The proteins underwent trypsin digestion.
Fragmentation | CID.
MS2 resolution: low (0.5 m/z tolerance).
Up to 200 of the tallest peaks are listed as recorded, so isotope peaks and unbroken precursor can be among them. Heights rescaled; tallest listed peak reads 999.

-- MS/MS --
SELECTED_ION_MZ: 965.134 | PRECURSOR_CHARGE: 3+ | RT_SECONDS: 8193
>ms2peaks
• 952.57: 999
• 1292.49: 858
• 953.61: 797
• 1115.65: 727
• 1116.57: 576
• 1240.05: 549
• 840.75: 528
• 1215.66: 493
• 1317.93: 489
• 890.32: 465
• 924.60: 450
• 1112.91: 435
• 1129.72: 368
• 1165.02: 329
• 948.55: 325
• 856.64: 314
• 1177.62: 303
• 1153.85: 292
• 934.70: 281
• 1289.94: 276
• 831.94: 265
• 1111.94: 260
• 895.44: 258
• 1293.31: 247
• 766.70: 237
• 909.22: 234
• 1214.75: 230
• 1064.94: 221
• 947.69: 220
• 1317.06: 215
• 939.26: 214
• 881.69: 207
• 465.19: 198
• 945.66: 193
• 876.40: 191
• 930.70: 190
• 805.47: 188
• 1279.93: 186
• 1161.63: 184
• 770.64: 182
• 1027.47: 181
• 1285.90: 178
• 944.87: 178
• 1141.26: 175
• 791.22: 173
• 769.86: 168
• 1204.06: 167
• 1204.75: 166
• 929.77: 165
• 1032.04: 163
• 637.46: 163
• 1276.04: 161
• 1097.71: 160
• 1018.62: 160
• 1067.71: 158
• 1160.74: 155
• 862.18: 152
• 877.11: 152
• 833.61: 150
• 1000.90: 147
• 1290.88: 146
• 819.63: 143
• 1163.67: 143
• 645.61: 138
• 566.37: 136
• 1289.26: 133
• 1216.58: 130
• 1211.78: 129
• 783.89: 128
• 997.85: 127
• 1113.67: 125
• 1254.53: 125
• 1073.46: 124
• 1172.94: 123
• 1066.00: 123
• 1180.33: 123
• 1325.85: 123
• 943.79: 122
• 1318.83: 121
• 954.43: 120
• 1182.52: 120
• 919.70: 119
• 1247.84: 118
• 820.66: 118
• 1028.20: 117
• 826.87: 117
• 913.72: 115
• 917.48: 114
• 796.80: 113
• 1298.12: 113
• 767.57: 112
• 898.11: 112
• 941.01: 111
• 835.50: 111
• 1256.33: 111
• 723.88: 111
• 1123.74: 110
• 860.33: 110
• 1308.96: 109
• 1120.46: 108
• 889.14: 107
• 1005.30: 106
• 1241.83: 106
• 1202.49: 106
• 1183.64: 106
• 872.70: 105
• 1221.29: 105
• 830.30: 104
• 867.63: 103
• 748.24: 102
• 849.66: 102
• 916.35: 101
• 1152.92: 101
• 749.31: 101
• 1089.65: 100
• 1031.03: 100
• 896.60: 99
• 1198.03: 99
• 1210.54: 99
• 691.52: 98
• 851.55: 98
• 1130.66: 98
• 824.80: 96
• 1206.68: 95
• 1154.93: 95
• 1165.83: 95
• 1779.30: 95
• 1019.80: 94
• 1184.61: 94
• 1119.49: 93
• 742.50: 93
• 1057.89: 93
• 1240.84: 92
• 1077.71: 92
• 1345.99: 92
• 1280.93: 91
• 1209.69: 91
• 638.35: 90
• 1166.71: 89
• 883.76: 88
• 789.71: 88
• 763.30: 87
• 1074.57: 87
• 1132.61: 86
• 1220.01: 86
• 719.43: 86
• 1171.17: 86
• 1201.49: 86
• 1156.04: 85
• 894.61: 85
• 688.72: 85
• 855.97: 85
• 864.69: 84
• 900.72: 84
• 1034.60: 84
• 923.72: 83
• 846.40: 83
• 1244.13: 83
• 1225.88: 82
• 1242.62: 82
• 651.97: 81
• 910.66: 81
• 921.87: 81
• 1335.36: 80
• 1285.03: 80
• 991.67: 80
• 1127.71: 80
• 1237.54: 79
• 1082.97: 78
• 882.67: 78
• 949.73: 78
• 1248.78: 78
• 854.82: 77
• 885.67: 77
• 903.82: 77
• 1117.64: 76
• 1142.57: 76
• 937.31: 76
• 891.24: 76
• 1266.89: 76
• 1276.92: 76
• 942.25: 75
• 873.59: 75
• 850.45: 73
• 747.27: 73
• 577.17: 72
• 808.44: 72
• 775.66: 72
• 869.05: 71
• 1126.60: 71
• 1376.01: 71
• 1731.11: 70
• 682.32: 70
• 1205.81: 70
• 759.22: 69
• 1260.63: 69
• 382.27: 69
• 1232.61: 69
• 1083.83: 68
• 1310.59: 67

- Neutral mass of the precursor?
  2892.380 Da, which is the difference m/z − 1.00728 multiplied by 3.

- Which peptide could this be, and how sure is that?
  LGDTNLFAQIEKDYAVYGEEATFGGGK
Confidence in the match: very high

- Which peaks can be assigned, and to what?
  566.37 [y(6)]; 637.46 [y(7)]; 638.35 [y(7)+i]; 840.75 [b(15)²⁺]; 890.32 [b(16)²⁺]; 895.44 [y(9)]; 896.60 [y(9)+i]; 952.57 [y(10)]; 1115.65 [y(11)]; 1116.57 [y(11)+i]; 1165.02 [b(21)²⁺]; 1214.75 [y(12)]; 1345.99 [b(25)²⁺]

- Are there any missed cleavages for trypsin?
  The missed-cleavage count is 1, with no cut after K12.